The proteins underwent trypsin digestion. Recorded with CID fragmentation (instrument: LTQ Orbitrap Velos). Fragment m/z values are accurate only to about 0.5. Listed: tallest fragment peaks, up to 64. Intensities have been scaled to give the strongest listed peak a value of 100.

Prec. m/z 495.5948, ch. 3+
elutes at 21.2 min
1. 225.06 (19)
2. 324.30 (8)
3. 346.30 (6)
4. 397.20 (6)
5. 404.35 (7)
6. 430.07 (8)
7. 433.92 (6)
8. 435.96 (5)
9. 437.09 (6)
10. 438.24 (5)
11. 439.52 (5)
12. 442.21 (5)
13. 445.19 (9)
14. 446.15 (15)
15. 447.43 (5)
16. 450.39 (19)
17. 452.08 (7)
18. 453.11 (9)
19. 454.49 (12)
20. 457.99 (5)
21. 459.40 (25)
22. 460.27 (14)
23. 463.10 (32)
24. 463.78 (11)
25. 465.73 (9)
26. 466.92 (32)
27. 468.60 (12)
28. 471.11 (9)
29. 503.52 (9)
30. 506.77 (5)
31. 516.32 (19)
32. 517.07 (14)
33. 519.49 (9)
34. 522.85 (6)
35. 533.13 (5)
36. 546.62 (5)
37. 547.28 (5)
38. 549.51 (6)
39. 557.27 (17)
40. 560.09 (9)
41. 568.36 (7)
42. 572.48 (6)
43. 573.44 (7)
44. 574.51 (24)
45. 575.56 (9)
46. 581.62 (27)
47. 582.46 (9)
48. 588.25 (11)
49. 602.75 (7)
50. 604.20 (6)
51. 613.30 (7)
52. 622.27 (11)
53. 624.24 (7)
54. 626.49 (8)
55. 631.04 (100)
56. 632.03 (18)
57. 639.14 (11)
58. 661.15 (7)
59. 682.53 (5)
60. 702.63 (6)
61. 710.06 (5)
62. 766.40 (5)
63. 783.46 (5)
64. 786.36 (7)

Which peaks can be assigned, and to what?
631.04 -> y12++ | 466.92 -> y13+++ | 581.62 -> y11++ | 459.40 -> y9++ | 574.51 -> y6 | 225.06 -> b2 | 557.27 -> y6-NH3 | 517.07 -> y10++ | 575.56 -> y6 isotope | 453.11 -> b4 | 503.52 -> y5 | 324.30 -> b3 | 568.36 -> b5 | 783.46 -> b7

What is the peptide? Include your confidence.
SHVEDNTKAAALTK [99%]

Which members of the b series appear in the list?
b2, b3, b4, b5 and b7.

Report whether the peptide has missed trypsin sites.
It contains 1, located after K8.

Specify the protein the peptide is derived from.
CBS domain-containing protein (FQA18_03875, A0A558GDP7), residues 55 to 68 (shared; other genes: 1).